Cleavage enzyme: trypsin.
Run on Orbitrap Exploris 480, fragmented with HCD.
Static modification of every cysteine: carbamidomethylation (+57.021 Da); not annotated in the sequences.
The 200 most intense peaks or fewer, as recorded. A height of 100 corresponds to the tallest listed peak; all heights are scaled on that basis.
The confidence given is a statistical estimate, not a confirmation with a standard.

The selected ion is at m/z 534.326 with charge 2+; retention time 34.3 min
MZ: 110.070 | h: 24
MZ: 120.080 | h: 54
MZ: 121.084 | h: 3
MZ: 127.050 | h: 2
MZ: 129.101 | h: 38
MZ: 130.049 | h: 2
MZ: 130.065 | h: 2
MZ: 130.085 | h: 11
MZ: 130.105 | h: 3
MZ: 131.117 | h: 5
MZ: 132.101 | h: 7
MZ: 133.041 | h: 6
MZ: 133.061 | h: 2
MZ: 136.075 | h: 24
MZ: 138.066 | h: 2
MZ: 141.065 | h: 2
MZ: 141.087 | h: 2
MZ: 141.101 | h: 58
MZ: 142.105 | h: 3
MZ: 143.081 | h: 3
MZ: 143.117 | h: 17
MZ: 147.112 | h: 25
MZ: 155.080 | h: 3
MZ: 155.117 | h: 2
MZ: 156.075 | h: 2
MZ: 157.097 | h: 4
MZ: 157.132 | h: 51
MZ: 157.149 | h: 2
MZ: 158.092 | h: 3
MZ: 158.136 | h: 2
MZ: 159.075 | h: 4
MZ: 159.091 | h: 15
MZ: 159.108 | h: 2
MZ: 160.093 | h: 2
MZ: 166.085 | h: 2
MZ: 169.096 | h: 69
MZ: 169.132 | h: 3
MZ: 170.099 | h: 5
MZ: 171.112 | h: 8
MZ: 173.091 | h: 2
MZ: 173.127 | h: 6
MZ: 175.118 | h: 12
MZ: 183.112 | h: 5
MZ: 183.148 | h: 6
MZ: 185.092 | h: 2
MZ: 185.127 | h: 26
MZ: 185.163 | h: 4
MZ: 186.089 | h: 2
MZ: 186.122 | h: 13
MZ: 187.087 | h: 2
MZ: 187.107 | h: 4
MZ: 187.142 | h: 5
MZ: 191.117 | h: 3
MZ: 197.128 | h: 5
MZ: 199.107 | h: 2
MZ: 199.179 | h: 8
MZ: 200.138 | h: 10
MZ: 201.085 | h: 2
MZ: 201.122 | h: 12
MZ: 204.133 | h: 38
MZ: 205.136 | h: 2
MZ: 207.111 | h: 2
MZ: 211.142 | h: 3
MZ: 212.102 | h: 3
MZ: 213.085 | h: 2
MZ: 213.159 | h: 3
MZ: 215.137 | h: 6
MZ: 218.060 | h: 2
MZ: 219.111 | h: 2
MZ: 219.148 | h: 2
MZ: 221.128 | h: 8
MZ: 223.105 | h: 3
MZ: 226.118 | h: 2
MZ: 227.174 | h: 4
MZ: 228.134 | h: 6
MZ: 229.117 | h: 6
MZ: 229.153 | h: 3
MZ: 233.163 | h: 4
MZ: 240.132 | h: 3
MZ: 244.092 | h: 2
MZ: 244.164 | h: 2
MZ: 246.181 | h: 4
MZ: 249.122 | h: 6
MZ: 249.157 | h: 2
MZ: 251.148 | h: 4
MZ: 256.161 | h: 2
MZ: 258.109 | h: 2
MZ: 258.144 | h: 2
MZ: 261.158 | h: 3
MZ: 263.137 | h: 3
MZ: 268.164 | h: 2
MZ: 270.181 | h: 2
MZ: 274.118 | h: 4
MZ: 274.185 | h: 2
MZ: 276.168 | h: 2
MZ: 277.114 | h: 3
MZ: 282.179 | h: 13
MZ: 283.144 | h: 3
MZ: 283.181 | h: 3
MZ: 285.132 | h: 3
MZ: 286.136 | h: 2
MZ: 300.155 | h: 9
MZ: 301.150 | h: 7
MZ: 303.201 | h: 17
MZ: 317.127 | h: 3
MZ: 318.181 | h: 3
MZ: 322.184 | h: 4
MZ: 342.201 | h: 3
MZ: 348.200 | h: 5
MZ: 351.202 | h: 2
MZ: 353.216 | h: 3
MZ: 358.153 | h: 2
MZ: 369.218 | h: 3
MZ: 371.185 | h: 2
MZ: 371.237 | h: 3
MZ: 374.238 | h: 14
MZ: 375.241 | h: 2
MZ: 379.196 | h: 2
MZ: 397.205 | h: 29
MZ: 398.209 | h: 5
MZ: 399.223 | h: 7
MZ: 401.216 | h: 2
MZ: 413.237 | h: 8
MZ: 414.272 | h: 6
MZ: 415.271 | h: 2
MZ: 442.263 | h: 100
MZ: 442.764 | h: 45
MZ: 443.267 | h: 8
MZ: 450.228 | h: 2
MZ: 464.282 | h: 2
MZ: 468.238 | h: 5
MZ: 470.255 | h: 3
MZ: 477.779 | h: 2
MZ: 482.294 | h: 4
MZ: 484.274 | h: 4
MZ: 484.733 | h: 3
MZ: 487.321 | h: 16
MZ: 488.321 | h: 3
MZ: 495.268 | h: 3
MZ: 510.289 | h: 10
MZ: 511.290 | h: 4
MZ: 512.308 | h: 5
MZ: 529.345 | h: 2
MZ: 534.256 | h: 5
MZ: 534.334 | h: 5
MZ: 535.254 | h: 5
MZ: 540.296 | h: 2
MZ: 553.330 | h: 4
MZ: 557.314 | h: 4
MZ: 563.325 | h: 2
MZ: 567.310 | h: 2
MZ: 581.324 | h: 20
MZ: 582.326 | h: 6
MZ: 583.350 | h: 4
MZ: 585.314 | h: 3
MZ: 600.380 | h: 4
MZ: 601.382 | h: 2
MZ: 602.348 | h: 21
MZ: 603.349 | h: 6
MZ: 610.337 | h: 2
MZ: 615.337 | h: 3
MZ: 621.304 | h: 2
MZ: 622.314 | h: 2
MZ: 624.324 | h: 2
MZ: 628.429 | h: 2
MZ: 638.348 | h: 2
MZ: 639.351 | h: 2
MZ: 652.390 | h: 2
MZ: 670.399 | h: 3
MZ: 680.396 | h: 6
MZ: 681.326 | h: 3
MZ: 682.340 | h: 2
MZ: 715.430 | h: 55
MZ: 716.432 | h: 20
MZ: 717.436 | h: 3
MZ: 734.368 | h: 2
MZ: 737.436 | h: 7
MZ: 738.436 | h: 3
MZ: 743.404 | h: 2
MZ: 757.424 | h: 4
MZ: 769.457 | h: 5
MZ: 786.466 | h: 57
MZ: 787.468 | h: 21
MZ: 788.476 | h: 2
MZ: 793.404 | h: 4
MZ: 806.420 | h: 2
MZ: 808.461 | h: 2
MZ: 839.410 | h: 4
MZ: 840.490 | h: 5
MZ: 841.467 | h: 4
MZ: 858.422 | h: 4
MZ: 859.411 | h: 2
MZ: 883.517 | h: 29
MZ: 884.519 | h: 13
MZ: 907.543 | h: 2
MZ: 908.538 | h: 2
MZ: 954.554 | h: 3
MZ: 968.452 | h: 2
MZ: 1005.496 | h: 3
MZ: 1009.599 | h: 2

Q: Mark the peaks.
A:
mz,ion
129.101,y1-H2O
130.085,y1-NH3
141.101,internal AP-CO
142.105,internal AP-CO 13C
143.117,internal AV-CO
147.112,y1
157.097,internal VG
157.132,a2
158.136,a2 13C
169.096,internal AP
170.099,internal AP 13C
171.112,internal AV
185.127,b2
186.122,y2-H2O
187.107,y2-NH3
201.122,internal LD-CO
204.133,y2
205.136,y2 13C
228.134,internal AVG
229.117,internal LD
240.132,internal APA
244.164,y5++
282.179,b3
283.181,b3 13C
300.155,internal ALD
303.201,y3
342.201,internal LDI
353.216,b4
374.238,y4
375.241,y4 13C
397.205,internal PALD
398.209,internal PALD 13C
399.223,internal DIAV
413.237,internal ALDI
442.263,y9++
442.764,y9++ 13C
443.267,y9++ 13C2
477.779,y10++
487.321,y5
488.321,y5 13C
510.289,internal PALDI
511.290,internal PALDI 13C
553.330,a6
581.324,b6
582.326,b6 13C
602.348,y6
603.349,y6 13C
715.430,y7
716.432,y7 13C
717.436,y7 13C2
786.466,y8
787.468,y8 13C
788.476,y8 13C2
883.517,y9
884.519,y9 13C
954.554,y10

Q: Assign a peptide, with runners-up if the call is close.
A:
1. IAPALDIAVGK | 98%

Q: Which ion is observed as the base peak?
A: The peak at m/z 442.263 is the ion y9++, which here means the last 9 residues (PALDIAVGK), charge 2+.

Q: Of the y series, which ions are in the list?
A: y1, y2, y3, y4, y5, y6, y7, y8, y9 and y10.

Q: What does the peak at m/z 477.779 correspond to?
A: For m/z 477.779, the assignment is y10++: the last 10 residues (APALDIAVGK), charge 2+.

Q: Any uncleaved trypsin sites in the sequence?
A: Zero.